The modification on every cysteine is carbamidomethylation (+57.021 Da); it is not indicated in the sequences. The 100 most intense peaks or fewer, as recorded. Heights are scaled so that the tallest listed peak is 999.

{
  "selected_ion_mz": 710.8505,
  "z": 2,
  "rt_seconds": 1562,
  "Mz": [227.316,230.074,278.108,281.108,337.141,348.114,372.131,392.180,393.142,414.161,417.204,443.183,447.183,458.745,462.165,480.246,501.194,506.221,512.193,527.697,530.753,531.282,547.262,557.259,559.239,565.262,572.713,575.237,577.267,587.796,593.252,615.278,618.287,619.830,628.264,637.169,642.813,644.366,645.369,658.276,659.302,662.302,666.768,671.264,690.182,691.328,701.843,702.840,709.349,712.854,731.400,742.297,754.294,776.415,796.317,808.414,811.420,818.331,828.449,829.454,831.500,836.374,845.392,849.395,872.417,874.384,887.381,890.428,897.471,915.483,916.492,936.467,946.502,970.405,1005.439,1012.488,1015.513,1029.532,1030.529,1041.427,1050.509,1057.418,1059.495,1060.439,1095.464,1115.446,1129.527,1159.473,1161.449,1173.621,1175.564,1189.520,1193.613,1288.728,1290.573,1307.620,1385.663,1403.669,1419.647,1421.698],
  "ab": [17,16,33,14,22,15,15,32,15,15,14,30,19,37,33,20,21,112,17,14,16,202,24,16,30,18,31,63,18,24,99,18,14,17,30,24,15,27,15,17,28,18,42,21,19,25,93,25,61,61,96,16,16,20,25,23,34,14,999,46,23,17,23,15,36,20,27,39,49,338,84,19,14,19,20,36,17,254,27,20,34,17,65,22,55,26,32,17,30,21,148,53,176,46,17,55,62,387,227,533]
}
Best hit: LDYNSPSIDAVAR
Estimated probability: 99%
Runners-up: n/a
Chemical formula: C61H97N17O22
Precursor error: -9.1 ppm
Share of listed intensity explained: 49%
Bond coverage: 9 of 12
Measured neutral mass: 1419.686 Da
Order taken from the database: D2-Y3, A10-V11, A12-R13
Peak identities: 392.180 (b3), 506.221 (b4), 531.282 (y5), 565.262 (a5), 575.237 (b5-H2O), 587.796 (y11-H2O++), 593.252 (b5), 644.366 (y6), 645.369 (y6 M+1), 701.843 (prec-H2O++), 731.400 (y7), 811.420 (y8-NH3), 828.449 (y8), 829.454 (y8 M+1), 872.417 (b8-H2O), 890.428 (b8), 897.471 (y9-H2O), 915.483 (y9), 916.492 (y9 M+1), 1005.439 (b9), 1012.488 (y10-NH3), 1029.532 (y10), 1030.529 (y10 M+1), 1175.564 (b11), 1290.573 (y12-NH3), 1307.620 (y12)

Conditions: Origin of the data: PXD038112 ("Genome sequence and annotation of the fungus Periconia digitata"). The sample derives from Periconia digitata. Cleavage enzyme: trypsin. Which instrument? timsTOF Pro.